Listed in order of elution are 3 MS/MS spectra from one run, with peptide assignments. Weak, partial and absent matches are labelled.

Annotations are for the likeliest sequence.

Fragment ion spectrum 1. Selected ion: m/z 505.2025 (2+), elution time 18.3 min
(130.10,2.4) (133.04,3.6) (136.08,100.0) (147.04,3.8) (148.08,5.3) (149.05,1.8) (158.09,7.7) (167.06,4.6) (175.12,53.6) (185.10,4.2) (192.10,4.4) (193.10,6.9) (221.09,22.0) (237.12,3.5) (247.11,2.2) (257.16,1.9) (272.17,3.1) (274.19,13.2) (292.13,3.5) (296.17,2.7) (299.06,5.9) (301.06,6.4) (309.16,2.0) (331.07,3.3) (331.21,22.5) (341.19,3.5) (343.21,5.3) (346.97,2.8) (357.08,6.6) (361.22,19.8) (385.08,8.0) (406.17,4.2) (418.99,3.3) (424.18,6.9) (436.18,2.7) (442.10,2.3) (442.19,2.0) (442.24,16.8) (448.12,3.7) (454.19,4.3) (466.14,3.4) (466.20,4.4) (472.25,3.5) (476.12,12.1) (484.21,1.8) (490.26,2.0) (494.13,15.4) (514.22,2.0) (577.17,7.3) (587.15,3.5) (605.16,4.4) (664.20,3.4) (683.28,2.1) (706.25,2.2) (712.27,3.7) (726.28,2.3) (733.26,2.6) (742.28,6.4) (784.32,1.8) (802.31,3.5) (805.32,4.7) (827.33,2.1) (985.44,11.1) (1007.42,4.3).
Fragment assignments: y1+ at 175.12 | y2+ at 274.19 | y3+ at 361.22 | y4+ at 514.22 | y1-NH3+ at 158.09 | y2-NH3+ at 257.16 | y3-H2O+ at 343.21 | b2-H2O+ at 247.11 | a2+ at 237.12 | internal-AC[+57.0215]E[+23.9581] at 385.08 | C(cam) immonium at 133.04 | Y immonium at 136.08
Putative peptide: YTAC[+57.0215]ESVR and an aluminium ion in place of three protons (+23.958 Da), position not fixed by the fragments - high, 90%

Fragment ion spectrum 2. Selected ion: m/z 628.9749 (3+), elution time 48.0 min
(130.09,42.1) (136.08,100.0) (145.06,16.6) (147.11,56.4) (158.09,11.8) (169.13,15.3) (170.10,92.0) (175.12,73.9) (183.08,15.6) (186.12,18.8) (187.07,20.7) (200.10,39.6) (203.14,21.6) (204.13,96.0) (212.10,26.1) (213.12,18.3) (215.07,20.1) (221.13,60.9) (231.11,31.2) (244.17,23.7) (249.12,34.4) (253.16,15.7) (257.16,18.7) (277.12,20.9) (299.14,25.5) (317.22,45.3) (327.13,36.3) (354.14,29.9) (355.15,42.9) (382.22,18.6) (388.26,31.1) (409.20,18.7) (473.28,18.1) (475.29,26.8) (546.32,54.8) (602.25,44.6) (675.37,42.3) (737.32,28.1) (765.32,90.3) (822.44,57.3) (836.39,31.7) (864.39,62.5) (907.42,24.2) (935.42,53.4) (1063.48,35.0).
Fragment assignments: y1+ at 147.11 | y2+ at 204.13 | y3+ at 317.22 | y4+ at 388.26 | y5+ at 475.29 | y6+ at 546.32 | y7+ at 675.37 | y8+ at 822.44 | b5+ at 602.25 | b6+ at 765.32 | b7+ at 864.39 | b8+ at 935.42 | b9+ at 1063.48 | y1-NH3+ at 130.09 | y2-H2O+ at 186.12 | a1+ at 145.06 | a6+ at 737.32 | a7+ at 836.39 | a8+ at 907.42 | internal-AQ at 200.10 | internal-FE-CO at 249.12 | internal-FE at 277.12 | Y immonium at 136.08
Putative peptide: [+57.0215]-DSGREYVAQFEASALGK - moderate, 65%; else other - very low, 35%

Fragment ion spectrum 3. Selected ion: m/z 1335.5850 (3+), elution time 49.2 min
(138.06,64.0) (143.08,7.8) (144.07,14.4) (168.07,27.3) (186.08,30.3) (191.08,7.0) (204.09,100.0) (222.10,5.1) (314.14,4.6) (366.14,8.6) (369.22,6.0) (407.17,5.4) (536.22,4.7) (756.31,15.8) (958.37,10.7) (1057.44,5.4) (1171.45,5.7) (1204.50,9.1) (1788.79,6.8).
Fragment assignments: y4+ at 536.22 | y6+ at 756.31 | y8+ at 958.37 | y9+ at 1057.44 | y10+ at 1204.50 | a2+ at 191.08
Putative peptide: SMQPGSDQNHFC[+57.0215]QPTDVAVDPNTGTIFVSDGYC[+57.0215]NSR via the M+3 peak - low, 50%; else SMQPGSDQNHFC[+57.0215]QPTDVAVDPN[+0.9840]TGTIFVSDGYC[+57.0215]NSR via the M+2 peak - very low, 5%; else other - low, 45%
Deamidation and a 13C precursor both add about 1 Da.

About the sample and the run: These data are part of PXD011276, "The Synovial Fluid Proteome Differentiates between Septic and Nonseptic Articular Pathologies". Organism of origin: Equus caballus. Recorded for this sample: material: synovial fluid; health: osteochondrosis; extract: ProteoMiner low-abundance protein enrichment, on-bead tryptic digest. Enzyme used for proteolysis: trypsin. Instrument = Q Exactive.